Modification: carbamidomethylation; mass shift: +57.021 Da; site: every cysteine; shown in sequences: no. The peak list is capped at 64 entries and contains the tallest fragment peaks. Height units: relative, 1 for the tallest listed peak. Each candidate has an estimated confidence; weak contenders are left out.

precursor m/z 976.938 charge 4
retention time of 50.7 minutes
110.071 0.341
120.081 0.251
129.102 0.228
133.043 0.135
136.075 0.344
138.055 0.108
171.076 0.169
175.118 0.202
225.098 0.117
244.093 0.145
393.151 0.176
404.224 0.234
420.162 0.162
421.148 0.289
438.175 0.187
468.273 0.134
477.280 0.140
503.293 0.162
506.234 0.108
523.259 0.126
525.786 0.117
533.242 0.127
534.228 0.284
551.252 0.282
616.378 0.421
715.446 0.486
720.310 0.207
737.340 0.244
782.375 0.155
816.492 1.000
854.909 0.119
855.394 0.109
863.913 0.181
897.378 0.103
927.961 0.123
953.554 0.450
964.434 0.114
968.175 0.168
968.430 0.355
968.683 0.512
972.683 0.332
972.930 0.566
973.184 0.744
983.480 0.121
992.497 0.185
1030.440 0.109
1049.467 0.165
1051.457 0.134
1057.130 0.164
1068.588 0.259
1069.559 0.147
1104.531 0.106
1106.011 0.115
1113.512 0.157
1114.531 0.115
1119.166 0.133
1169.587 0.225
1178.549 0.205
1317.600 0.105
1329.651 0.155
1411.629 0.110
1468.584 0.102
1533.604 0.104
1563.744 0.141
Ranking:
1) QDGHLWCSTTSNYEQDQKYSFCTDHTVLVQTR (99%)
Modified residues: only the fixed ones | Molecular formula: C166H246N48O58S2 | Monoisotopic mass: 3903.7217 Da | Matched intensity: 71% | Bonds covered: 18 of 31 | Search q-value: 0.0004 | Precursor neutral mass: 3903.723 Da
Fragment matches: 110.071 = imm(H); 120.081 = imm(F); 133.043 = imm(C(cam)); 136.075 = imm(Y); 175.118 = y1; 244.093 = b2; 404.224 = y3; 420.162 = b4-H2O; 421.148 = b4-NH3; 438.175 = b4; 468.273 = y8-H2O 2+; 477.280 = y8 2+; 503.293 = y4; 523.259 = a5; 525.786 = y9-H2O 2+; 533.242 = b5-H2O; 534.228 = b5-NH3; 551.252 = b5; 616.378 = y5; 715.446 = y6; 720.310 = b6-NH3; 737.340 = b6; 782.375 = y13 2+; 816.492 = y7; 854.909 = y14-H2O 2+; 855.394 = y14-NH3 2+; 863.913 = y14 2+; 897.378 = b7; 927.961 = y15 2+; 953.554 = y8; 972.683 = p-NH3 4+; 972.930 = p-NH3 4+ iso1; 973.184 = p-NH3 4+ iso2; 983.480 = y16-NH3 2+; 1068.588 = y9; 1104.531 = y18-H2O 2+; 1113.512 = y18 2+; 1329.651 = y11; 1533.604 = b13-NH3; 1563.744 = y13

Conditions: The biological material was derived from Homo sapiens. Recorded for this sample: material: intervertebral disc; clinical group: degenerative disc disease. Proteolytic enzyme: trypsin. Spectra were recorded on Q Exactive HF using HCD fragmentation.